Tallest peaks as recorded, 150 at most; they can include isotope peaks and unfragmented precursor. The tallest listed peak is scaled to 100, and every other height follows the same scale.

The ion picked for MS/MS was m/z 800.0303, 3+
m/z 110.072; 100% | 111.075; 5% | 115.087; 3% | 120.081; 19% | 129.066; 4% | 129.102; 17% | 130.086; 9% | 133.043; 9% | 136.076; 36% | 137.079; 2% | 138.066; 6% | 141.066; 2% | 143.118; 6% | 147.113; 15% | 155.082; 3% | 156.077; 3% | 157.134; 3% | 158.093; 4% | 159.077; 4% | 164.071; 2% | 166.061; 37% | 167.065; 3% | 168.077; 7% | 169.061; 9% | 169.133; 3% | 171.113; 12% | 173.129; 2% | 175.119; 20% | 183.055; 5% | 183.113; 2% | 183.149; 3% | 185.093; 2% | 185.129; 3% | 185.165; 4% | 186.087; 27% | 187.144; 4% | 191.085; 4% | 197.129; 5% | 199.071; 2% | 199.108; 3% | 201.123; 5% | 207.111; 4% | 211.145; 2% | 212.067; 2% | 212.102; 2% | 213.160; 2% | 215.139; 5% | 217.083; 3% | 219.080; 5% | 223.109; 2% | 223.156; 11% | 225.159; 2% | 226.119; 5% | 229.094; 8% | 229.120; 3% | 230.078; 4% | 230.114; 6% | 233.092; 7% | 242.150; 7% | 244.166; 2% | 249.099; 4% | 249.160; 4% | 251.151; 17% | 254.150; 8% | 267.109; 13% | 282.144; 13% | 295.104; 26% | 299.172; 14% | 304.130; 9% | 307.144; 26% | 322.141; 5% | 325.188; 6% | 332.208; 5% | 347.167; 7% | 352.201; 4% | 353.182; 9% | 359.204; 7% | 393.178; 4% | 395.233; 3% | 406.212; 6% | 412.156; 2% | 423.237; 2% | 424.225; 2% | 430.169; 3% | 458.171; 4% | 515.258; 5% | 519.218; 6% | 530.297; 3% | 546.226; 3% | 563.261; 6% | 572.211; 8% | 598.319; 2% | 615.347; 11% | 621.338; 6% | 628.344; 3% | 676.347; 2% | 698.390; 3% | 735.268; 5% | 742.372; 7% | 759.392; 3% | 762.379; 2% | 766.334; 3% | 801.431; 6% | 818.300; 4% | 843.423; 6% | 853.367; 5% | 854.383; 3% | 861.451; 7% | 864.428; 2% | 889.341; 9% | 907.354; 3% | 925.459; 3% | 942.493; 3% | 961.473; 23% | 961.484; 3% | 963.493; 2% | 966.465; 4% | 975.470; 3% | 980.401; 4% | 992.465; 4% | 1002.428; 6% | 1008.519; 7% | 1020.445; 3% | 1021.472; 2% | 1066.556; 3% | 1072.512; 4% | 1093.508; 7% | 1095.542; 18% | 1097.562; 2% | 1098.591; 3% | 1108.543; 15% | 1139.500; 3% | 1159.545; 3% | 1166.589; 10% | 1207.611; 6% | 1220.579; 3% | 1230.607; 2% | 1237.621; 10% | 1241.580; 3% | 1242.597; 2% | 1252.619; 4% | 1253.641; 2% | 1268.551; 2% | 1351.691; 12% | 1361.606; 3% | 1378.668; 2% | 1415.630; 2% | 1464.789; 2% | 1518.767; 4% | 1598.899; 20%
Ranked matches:
  (fo)-HEYNYTALHFGALSGSSEVC(cam)K | 0.85
Modifications: formylation on the N-terminus and carbamidomethylation on C20 | Molecular formula: C105H152N28O35S | Mass error: -0.2 ppm | Share of listed intensity explained: 39% | Cleavages seen: 15 of 20 | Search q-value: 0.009 | Stretches of unproven order: T6-A7, F10-G11, G15-E18
Explained peaks: 110.07: Imm-H; 111.08: Imm-H isotope; 120.08: Imm-F; 129.10: y1-H2O; 130.09: y1-NH3; 133.04: Imm-C(cam); 136.08: Imm-Y; 137.08: Imm-Y isotope; 138.07: a1; 147.11: y1; 166.06: b1; 167.07: b1 isotope; 242.15: int(GAL); 267.11: a2; 295.10: b2; 307.14: y2; 406.21: y3; 423.24: int(TALH); 430.17: a3; 458.17: b3; 572.21: b4; 735.27: b5; 766.33: y7; 818.30: b6-H2O; 853.37: y8; 889.34: b7-H2O; 907.35: b7; 966.47: y9; 1002.43: b8-H2O; 1020.45: b8; 1139.50: b9-H2O; 1241.58: y12; 1361.61: b11; 1378.67: y13

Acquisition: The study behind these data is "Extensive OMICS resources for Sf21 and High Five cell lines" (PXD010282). The study covers Spodoptera frugiperda and Trichoplusia ni. Conditions of this sample: strain: Sf21; material: cells; extract: tryptic peptides, high pH reversed-phase prefractionated; method: MaxQuant Andromeda peak list, HCD FTMS. The sample was digested using trypsin. Note that fragments of known charge are reported as if singly charged.